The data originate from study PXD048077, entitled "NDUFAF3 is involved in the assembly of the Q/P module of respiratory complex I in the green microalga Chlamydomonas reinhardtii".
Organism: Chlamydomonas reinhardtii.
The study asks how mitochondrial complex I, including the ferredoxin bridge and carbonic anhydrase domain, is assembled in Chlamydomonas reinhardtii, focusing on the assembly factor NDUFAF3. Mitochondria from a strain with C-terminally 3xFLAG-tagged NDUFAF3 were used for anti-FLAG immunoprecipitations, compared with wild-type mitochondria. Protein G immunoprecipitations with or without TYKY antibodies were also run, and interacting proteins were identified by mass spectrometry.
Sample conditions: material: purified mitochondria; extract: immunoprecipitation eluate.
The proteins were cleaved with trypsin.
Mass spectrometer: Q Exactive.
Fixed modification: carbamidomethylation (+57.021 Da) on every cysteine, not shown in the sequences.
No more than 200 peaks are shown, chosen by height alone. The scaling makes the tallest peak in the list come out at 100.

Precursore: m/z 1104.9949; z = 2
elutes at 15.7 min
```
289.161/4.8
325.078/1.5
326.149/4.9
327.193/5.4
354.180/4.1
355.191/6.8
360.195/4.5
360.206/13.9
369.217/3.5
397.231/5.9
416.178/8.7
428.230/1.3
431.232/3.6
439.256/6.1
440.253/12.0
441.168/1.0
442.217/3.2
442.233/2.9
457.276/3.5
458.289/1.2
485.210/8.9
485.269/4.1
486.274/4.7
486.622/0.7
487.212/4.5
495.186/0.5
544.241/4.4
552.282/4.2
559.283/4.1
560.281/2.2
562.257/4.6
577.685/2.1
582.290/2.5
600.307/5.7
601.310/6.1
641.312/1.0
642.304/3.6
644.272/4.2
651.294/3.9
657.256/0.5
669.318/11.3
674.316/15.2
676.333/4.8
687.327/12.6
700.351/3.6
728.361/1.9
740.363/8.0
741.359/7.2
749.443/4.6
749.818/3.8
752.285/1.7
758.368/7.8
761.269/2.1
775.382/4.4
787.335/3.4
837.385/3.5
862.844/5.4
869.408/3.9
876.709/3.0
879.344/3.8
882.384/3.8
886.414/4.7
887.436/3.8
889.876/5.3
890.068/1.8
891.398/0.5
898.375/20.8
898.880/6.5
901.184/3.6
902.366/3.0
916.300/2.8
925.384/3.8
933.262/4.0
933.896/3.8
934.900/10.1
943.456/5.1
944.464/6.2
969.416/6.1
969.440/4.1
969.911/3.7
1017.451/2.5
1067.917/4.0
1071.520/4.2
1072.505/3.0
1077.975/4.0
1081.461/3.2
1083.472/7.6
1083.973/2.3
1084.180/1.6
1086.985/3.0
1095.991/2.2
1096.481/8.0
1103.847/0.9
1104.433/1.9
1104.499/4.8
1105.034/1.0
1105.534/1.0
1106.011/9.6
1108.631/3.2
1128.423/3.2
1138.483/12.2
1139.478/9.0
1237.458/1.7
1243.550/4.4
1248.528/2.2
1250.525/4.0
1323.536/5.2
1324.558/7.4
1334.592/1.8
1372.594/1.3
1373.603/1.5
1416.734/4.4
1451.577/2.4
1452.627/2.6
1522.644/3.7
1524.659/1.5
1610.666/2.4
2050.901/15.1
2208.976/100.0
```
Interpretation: SALAAAN(+0.98)SAQGQGDEYDQAANR 95%
Molecular formula: C88H137N29O38 | Monoisotopic mass: 2207.9679 Da | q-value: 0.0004 | Protein match: ATP synthase F1 complex delta/epsilon subunit N-terminal domain-containing protein (CHLRE_11g467707v5, A8J9X1) | Protein positions: 164-185 | Order not fixed by the main ion series: S1-A2, N21-R22
Fragment ions: y2 = 289.161; y3 = 360.195; y4 = 431.232; a6 = 457.276; b6 = 485.269; y5 = 559.283; y5 13C = 560.281; b7-H2O = 582.290; b7 = 600.307; b8-H2O = 669.318; y6 = 674.316; b8 = 687.327; b9-H2O = 740.363; b9 = 758.368; y7 = 837.385; y16++ = 862.844; b10-NH3 = 869.408; b10 = 886.414; y17-NH3++ = 889.876; y17++ = 898.375; y17++ 13C = 898.880; y18-NH3++ = 925.384; y18++ = 933.896; b11 = 943.456; y19++ = 969.416; y19++ 13C = 969.911; y20-NH3++ = 1017.451; b12 = 1071.520; y9 = 1081.461; p-H2O++ = 1095.991; p-NH3++ = 1096.481; y10 = 1138.483; y10 13C = 1139.478; b14 = 1243.550; y11-H2O = 1248.528; y12 = 1323.536; b15 = 1372.594; b15 13C = 1373.603; y14 = 1522.644; y20 = 2050.901; p = 2208.976